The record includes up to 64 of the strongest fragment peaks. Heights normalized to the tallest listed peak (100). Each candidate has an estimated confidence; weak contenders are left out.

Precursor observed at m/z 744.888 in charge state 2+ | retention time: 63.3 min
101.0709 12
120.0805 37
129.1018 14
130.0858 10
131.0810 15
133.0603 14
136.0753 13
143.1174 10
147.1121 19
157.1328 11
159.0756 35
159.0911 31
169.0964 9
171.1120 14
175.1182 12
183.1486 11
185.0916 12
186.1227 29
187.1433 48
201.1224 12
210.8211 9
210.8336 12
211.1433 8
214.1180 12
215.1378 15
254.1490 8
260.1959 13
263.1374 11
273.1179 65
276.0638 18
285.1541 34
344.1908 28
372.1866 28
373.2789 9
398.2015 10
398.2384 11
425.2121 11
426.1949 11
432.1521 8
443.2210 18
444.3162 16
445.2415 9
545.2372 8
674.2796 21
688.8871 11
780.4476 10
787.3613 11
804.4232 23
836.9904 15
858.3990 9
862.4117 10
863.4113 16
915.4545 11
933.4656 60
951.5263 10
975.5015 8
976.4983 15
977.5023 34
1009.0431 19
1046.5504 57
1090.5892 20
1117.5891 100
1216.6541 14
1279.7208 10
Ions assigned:
* 147.1121 = y1
* 260.1959 = y2
* 373.2789 = y3
* 444.3162 = y4
* 804.4232 = y7
* 933.4656 = y8
* 1046.5504 = y9
* 1117.5891 = y10
* 1216.6541 = y11
* 159.0756 = b2
* 273.1179 = b3
* 372.1866 = b4
* 443.2210 = b5
* 129.1018 = y1-H2O
* 130.0858 = y1-NH3
* 915.4545 = y8-H2O
* 425.2121 = b5-H2O
* 426.1949 = b5-NH3
* 131.0810 = a2
* 344.1908 = a4
* 143.1174 = int(VA-CO)
* 171.1120 = int(VA)
* 186.1227 = int(NV-CO)
* 214.1180 = int(NV)
* 285.1541 = int(ANV)
* 398.2384 = int(NVAI)
* 432.1521 = int(C[+57.0215]AEA)
Leading candidate: SANVAIEC[+57.0215]AEALLK
Conf.: confident, 99%
Formula: C63H109N17O22S
From protein: ATP synthase F(1) complex subunit delta, mitochondrial (LOC116294842, A0A6P8HT25)
Order taken from the database: S1-A2, C8-E10

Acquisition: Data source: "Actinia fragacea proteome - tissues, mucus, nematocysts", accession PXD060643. The sample derives from Actinia fragacea. Conditions of this sample: extract: SDT buffer protein extract, trypsin digest. Protease for the digest: trypsin. Instrument used: Q Exactive HF. Fragmentation used: HCD.